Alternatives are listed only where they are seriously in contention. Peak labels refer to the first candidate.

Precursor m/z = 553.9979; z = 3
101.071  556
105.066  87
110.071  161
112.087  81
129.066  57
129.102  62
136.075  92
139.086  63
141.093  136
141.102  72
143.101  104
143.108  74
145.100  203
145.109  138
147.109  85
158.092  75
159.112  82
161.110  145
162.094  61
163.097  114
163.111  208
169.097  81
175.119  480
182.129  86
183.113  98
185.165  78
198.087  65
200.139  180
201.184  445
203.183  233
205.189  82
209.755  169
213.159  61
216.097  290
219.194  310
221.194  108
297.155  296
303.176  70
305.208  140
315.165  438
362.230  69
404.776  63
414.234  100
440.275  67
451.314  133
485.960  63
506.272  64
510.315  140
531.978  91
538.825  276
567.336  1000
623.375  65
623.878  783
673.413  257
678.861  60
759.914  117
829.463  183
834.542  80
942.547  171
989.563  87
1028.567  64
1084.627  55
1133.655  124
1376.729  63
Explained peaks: 175.12 (y1 +R), 834.54 (y5), 510.32 (y8^2 +GGA), 538.83 (y9^2 +G), 1133.66 (y10 +G), 567.34 (y10^2), 623.88 (y11^2 +L), 673.41 (y12^2 +V), 315.17 (b3 +VSQ), 414.23 (b4 +V), 158.09 (y1-NH3), 169.10 (b2-H2O), 297.16 (b3-H2O), 159.11 (a2), 101.07 (imm(Q)), 112.09 (imm(R-NH3))
What it could be:
- VSQVLGGGGAGAVK(itraq8)R	99%
Modified residues: an iTRAQ 8-plex tag on K14
Chemical formula: C64[13C]7H126N23[15N]O21
Theoretical neutral mass: 1658.9735 Da
Precursor error: -1.0 ppm
Matched intensity: 46%
Backbone bonds with an ion: 7 of 14
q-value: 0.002
Order not fixed by the main ion series: V1-Q3, G8-A10, G11-K14

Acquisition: The analysed material came from Triticum aestivum. The sample: strain: near-isogenic line pair qDSI.4B.1-8; material: flag leaf; time: 7 days after anthesis; fraction: 8. Enzymatic digestion was performed using trypsin. The experiment used Q Exactive HF as its mass spectrometer.